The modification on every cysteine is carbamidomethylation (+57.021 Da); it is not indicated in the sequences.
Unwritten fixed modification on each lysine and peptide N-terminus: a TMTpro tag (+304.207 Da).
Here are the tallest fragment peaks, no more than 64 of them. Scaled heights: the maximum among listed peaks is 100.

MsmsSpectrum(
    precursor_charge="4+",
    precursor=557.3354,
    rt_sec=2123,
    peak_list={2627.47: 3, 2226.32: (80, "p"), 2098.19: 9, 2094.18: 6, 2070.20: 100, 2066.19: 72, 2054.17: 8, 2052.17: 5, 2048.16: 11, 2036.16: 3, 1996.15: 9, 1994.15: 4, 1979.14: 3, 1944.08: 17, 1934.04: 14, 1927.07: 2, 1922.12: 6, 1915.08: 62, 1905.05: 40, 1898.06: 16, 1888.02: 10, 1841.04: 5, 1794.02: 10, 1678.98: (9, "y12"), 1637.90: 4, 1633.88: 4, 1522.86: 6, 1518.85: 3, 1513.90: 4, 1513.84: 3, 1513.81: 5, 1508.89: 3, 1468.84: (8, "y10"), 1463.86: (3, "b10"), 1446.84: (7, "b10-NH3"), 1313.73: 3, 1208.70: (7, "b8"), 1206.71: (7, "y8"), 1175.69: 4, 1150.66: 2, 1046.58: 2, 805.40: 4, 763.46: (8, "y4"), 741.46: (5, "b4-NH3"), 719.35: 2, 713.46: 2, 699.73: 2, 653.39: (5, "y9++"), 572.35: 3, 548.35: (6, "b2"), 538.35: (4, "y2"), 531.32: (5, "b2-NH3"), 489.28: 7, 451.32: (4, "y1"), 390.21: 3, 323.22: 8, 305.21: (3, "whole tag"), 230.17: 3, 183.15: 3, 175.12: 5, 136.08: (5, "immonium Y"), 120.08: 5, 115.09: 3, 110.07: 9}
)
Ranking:
#1 SRPIYVSTVRPQSK: 90%
Monoisotopic mass: 2225.3141 Da | Precursor error: -0.7 ppm | Protein match: VWFA and cache domain-containing protein 1 (Cachd1, A0A8I6A388) | Protein positions: 228-241

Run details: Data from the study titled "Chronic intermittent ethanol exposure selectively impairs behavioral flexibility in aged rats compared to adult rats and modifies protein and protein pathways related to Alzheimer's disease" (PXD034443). Organism: Rattus norvegicus. Sample details: material: hippocampus; time: young adult (8 weeks old at start); tmt mix: ethanol gavage and water gavage rats; fraction: 15. Protein digestion was performed with trypsin. Instrument: Q Exactive HF.